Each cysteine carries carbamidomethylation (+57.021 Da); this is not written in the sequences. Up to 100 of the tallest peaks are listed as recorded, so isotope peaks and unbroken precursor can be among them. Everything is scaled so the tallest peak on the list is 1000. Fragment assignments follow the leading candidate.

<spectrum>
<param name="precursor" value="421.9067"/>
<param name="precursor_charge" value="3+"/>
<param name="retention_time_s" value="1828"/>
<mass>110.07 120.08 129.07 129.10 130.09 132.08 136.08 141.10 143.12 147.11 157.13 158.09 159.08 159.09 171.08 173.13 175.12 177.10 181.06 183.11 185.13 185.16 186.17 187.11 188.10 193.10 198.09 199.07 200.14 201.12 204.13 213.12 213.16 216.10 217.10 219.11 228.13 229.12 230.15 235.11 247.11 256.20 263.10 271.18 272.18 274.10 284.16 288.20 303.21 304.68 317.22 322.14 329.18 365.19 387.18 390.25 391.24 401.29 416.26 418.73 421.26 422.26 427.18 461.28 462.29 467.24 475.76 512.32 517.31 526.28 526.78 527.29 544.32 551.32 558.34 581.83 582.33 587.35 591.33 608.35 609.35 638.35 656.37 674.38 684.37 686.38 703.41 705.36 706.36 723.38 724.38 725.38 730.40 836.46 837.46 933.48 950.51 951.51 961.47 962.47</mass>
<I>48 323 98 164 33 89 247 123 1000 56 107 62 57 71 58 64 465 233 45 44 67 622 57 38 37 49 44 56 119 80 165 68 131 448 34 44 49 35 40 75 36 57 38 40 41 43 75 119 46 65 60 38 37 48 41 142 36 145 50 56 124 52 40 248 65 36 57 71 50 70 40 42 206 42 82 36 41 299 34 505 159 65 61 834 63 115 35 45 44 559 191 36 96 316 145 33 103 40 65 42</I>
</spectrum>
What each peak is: y1 at 175.12, y2 at 303.21, y3 at 390.25, y4 at 461.28, y5 at 608.35, y5 2+ at 304.68, y6 at 723.38, y7 at 836.46, y7 2+ at 418.73, y8 at 950.51, y8 2+ at 475.76, y9 2+ at 526.28, b2 at 213.16, y1-NH3 at 158.09, y6-H2O at 705.36, y8-NH3 at 933.48, y8-NH3 2+ at 467.24, b6-H2O at 638.35, a2 at 185.16, internal TNL at 329.18, imm(F) at 120.08, a2 isotope at 186.17, y4 isotope at 462.29, y5 isotope at 609.35, y6 isotope at 724.38, y6 2nd isotope at 725.38, y7 isotope at 837.46, y8 isotope at 951.51
First choice: LVTNLDFASKR
How sure: high
Share of listed intensity explained: 39%; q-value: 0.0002; Residues whose order the peaks leave open: L1-V2

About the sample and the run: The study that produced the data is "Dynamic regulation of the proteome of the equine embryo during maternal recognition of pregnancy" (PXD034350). Taxon: Equus caballus. Conditions of this sample: material: embryo (conceptus). Digestion enzyme: trypsin. Recorded with HCD fragmentation (instrument: Q Exactive HF).